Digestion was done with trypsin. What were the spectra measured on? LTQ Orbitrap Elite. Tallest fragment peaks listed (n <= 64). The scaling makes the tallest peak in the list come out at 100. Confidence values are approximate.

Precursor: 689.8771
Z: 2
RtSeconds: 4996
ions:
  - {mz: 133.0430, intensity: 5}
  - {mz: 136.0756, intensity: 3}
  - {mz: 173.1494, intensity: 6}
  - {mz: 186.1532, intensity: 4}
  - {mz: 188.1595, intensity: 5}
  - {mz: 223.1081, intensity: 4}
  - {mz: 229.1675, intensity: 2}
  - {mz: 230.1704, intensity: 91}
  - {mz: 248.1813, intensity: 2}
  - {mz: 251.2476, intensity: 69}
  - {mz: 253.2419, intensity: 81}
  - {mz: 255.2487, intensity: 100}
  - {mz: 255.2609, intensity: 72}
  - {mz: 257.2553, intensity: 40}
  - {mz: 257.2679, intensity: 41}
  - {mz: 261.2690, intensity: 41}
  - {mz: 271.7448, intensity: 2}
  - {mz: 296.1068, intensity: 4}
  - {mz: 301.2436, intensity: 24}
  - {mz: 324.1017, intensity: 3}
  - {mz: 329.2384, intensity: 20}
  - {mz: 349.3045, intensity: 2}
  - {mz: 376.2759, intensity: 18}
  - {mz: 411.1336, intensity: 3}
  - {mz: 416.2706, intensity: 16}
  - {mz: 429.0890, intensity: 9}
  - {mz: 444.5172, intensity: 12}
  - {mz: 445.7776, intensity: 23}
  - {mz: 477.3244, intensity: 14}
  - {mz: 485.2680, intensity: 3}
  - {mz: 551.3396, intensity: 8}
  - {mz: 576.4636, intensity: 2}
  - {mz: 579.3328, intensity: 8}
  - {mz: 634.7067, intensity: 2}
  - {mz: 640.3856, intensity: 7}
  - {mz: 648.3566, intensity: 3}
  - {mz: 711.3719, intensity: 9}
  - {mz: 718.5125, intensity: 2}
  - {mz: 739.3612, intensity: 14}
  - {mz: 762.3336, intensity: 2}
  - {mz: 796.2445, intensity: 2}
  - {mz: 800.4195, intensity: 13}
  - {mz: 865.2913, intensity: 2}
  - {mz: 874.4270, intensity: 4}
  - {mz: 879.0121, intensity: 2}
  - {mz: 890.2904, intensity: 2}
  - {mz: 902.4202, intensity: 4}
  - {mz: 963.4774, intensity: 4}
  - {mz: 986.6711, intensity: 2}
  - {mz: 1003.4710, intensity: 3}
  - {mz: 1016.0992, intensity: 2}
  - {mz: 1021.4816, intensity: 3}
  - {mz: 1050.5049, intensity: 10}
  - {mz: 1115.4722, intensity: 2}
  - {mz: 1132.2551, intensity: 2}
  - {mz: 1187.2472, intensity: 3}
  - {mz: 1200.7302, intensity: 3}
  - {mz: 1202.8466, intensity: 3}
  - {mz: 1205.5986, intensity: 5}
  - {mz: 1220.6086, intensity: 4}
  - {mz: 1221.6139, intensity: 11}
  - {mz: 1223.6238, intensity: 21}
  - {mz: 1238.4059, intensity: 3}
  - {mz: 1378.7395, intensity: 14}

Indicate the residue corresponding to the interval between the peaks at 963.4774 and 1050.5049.
Gap 87.0275: serine (S), residue mass 87.0320.

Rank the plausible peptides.
[TMT6plex]-VSYC[Carbamidomethyl]YTK[TMT6plex] [99%]

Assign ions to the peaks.
y1 +K[TMT6plex] (376.2759), y2 +T (477.3244), y3 +Y (640.3856), y4 +C[Carbamidomethyl] (800.4195), y5 +Y (963.4774), y6 +S (1050.5049), b1 +[TMT6plex]-V (329.2384), b2 +S (416.2706), b3 +Y (579.3328), b4 +C[Carbamidomethyl] (739.3612), b5 +Y (902.4202), b6 +T (1003.4710), a1 (301.2436), a3 (551.3396), a4 (711.3719), a5 (874.4270), parent (1378.7395), immonium C(cam) (133.0430), immonium Y (136.0756), intact tag (230.1704)

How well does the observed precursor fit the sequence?
theoretical_mz=689.8757; error=+2.1 ppm.

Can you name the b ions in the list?
b1, b2, b3, b4, b5 and b6.

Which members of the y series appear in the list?
y1, y2, y3, y4, y5 and y6.